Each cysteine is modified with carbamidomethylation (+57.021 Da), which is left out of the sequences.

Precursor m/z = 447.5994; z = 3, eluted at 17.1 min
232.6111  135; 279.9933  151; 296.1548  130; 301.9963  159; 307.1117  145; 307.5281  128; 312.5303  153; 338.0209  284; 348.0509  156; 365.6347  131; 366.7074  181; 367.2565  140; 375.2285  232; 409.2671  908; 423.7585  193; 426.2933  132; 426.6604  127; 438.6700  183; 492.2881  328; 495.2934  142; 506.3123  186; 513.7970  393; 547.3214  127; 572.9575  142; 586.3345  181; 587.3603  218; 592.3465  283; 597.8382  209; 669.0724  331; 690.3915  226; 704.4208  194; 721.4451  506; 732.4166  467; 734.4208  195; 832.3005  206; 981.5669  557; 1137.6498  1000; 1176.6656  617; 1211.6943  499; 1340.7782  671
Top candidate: RIRPPEPYKGK (prob. 0.99)
Modifications: none | Formula: C61H101N19O15 | Precursor mass error: +2.9 ppm | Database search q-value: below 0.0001 | Source protein: Large ribosomal subunit protein uL6 (rplF, B8H4E9) | Residues: 150-160 | Measured neutral mass: 1339.776 Da
Matched peaks: {"366.7074": "b6-17^2", "375.2285": "b6^2", "409.2671": "b3-17", "423.7585": "b7^2", "426.2933": "b3", "495.2934": "y4", "506.3123": "b4-17", "592.3465": "y5", "597.8382": "b10^2", "732.4166": "b6-17", "1137.6498": "b9", "1176.6656": "b10-18", "1340.7782": "parent"}

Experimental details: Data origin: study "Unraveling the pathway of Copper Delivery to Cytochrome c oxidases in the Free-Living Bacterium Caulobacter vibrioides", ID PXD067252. Sampled organism(s): Caulobacter vibrioides NA1000. Recorded for this sample: strain: NA1000; material: whole cells. The proteins had been digested by trypsin. Data were collected on timsTOF Pro.